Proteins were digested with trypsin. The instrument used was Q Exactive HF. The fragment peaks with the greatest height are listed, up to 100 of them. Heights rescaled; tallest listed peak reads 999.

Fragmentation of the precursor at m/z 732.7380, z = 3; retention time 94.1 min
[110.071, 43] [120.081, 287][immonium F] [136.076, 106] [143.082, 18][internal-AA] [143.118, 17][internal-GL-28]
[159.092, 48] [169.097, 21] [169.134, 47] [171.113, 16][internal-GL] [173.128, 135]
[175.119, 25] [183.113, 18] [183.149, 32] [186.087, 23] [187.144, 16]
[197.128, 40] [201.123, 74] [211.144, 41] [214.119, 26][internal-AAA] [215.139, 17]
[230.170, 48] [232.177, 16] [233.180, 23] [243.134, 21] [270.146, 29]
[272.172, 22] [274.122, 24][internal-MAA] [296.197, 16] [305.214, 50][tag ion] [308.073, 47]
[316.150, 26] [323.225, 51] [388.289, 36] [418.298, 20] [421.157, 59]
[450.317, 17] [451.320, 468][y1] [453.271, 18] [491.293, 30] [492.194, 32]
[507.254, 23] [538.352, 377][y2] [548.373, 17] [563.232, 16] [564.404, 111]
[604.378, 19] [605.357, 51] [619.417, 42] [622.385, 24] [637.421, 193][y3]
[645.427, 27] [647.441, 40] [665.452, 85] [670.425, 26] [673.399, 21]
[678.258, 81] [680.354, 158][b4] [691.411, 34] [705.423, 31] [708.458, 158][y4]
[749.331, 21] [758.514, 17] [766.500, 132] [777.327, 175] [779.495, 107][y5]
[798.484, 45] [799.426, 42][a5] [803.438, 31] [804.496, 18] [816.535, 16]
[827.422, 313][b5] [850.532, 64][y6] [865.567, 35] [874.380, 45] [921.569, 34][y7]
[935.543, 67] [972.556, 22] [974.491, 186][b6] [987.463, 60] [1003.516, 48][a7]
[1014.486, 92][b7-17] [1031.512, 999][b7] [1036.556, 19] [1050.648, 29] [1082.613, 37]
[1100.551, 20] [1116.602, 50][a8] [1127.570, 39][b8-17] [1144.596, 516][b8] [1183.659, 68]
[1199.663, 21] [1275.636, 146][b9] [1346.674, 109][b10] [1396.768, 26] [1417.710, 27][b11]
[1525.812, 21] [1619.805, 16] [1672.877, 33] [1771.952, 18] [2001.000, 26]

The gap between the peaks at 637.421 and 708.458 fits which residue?
The separation is 71.037, consistent with alanine (A) at residue mass 71.037.

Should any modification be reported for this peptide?
Yes - a TMTpro tag on the N-terminus and a TMTpro tag on K16.

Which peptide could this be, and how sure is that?
[+304.2071]-SSSNFFGLMAAAAVSK[+304.2071] - secure, 99%

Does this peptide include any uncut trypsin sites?
There are none.

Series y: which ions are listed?
y1, y2, y3, y4, y5, y6 and y7.

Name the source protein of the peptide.
Solute carrier family 25 member 33 (Slc25a33, B2RZ89), residues 229 to 244.